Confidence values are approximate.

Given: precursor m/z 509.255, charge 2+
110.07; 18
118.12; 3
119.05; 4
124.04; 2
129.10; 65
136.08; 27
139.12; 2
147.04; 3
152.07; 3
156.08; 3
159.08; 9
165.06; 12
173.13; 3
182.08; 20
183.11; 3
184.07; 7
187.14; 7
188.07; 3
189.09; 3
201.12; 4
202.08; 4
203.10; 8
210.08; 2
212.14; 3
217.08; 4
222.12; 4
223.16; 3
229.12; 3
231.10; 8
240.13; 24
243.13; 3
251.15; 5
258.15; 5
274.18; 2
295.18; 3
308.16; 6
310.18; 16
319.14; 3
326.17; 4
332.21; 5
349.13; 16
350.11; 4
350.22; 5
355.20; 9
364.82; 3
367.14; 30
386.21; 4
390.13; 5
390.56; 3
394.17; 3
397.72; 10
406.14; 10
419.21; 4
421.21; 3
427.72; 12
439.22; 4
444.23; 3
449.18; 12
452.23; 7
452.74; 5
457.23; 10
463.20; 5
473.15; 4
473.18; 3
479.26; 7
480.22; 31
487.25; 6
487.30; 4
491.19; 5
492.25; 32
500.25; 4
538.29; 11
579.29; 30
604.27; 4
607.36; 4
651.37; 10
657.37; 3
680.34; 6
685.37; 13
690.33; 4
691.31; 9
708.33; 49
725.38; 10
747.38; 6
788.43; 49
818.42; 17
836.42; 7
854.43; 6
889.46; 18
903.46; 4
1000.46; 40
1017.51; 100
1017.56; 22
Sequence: NDHLVEKY, confident
Elemental formula: C45H68N12O15
Monoisotopic mass: 1016.4927 Da
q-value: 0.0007
Species: Homo sapiens
Order not shown by the fragments: none
Fragment matches: imm(H) = 110.07; imm(Y) = 136.08; y1 = 182.08; a2 = 202.08; y2 = 310.18; b3-H2O = 349.13; b3-NH3 = 350.11; HLV internal = 350.22; b3 = 367.14; y6-NH3++ = 386.21; y3-H2O = 421.21; y3 = 439.22; a4 = 452.23; b4-NH3 = 463.20; HLVE internal = 479.26; b4 = 480.22; p-H2O++ = 500.25; y4 = 538.29; b5 = 579.29; y5 = 651.37; a6 = 680.34; b6-NH3 = 691.31; b6 = 708.33; y6 = 788.43; b7-H2O = 818.42; y7 = 903.46; p = 1017.51

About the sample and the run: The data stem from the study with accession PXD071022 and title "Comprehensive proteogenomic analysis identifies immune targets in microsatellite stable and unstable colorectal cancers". Taxon: Homo sapiens. There was no protease digestion in this experiment. Data were collected on Orbitrap Ascend.